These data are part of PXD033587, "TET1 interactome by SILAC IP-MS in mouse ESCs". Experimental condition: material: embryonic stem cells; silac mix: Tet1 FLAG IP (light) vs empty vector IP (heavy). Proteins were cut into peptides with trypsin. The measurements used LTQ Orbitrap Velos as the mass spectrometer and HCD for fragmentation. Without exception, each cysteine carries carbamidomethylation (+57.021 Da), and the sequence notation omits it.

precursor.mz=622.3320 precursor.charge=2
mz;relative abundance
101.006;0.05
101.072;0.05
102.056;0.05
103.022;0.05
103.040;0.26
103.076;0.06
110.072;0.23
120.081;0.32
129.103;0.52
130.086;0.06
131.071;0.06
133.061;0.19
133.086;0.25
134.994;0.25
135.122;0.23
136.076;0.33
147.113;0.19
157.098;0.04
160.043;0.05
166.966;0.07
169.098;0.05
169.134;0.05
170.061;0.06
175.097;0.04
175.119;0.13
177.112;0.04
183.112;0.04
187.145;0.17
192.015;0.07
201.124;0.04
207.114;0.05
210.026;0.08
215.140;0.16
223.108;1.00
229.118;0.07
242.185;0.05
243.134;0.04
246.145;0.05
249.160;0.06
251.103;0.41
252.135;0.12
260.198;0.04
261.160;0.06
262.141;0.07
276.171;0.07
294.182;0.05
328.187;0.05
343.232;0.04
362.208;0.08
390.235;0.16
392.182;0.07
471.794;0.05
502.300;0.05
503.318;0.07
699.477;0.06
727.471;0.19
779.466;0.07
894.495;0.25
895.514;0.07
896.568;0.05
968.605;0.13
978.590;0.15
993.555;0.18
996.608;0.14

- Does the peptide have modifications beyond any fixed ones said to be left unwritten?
  Nope.

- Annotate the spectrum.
  147.11 [y1], 262.14 [y2], 390.24 [y3], 503.32 [y4], 779.47 [y6], 894.50 [y7], 993.56 [y8], 251.10 [b2], 129.10 [y1-H2O], 130.09 [y1-NH3], 223.11 [a2], 328.19 [int(VDL)], 392.18 [int(DLY)], 136.08 [imm Y]

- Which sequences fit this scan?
  SYVDLYLKDK (99%)

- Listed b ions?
  b2.

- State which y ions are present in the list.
  y1, y2, y3, y4, y6, y7 and y8.

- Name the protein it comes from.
  DNA topoisomerase 2-alpha (Top2a, Q01320), residues 268 to 277.

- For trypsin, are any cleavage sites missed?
  1: after K8.